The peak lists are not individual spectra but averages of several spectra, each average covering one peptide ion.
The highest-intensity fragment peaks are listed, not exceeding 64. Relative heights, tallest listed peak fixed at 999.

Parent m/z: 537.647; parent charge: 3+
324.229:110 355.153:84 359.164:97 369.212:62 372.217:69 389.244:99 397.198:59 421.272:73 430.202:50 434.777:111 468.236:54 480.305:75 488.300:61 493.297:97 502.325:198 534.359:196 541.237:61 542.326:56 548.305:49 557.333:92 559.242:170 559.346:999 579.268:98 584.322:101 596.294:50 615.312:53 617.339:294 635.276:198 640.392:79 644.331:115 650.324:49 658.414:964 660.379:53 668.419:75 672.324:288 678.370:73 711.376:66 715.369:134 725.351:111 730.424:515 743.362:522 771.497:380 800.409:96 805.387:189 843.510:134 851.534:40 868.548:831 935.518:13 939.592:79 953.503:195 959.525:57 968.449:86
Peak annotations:
- 389.244: y3+ +LTR
- 502.325: y4+ +I
- 559.346: y5+ +G
- 658.414: y6+ +V
- 771.497: y7+ +I
- 868.548: y8+ +P
- 434.777: y8++
- 939.592: y9+ +A
- 430.202: b4+
- 559.242: b5+ +E
- 672.324: b6+ +I
- 743.362: b7+ +A
- 953.503: b9+ +PI
- 372.217: y3-NH3+
- 542.326: y5-NH3+
- 541.237: b5-H2O+
- 725.351: b7-H2O+
- 644.331: a6+
- 715.369: a7+
- 397.198: internal GPEI
- 480.305: internal PIVGI
Best candidate: FQGPEIAPIVGILTR - 0.99
Modified residues: none
Formula: C75H123N19O20
Explained intensity: 63%
Order not fixed by the main ion series: F1-P4, L13-R15

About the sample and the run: Sample: Zea mays. The experiment used CID for fragmentation.